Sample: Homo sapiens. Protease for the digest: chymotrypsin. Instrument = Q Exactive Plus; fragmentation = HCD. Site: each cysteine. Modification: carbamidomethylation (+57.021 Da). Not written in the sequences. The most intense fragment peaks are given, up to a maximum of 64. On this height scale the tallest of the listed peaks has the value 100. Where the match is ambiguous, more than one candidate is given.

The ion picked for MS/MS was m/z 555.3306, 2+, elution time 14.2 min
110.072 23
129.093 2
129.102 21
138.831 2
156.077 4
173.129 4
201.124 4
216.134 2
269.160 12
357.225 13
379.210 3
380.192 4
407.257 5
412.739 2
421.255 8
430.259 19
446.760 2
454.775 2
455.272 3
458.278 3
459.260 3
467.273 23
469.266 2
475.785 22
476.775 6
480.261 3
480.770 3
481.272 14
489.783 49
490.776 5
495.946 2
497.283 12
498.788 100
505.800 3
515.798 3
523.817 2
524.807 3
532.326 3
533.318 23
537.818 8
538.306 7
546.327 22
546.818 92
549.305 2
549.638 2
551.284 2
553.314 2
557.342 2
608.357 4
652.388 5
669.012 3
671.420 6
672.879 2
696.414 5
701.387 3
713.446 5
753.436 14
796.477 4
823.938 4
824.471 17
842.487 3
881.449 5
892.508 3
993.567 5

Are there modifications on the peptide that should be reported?
Negative.

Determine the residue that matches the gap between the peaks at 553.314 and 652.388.
Gap 99.074: valine (V), residue mass 99.068.

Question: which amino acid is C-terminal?
Leucine or isoleucine, L/I.

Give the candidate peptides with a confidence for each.
VTRTVRQHL
Match probability: 99%

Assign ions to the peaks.
110.072 [immonium H] | 173.129 [a2] | 201.124 [b2] | 269.160 [y2] | 357.225 [b3] | 379.210 [y3-H2O] | 380.192 [y3-NH3] | 412.739 [b7-NH3^2] | 421.255 [b7^2] | 446.760 [y7-NH3^2] | 455.272 [y7^2] | 458.278 [b4] | 481.272 [b8-NH3^2] | 489.783 [b8^2] | 497.283 [y8-NH3^2] | 505.800 [y8^2] | 546.327 [precursor-H2O^2] | 546.818 [precursor-NH3^2] | 553.314 [y4] | 557.342 [b5] | 652.388 [y5] | 696.414 [b6-NH3] | 713.446 [b6] | 753.436 [y6] | 824.471 [b7-NH3] | 892.508 [y7-NH3] | 993.567 [y8-NH3]

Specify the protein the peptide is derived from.
Phosphatidylserine lipase ABHD16A (ABHD16A, O95870), residues 399 to 407.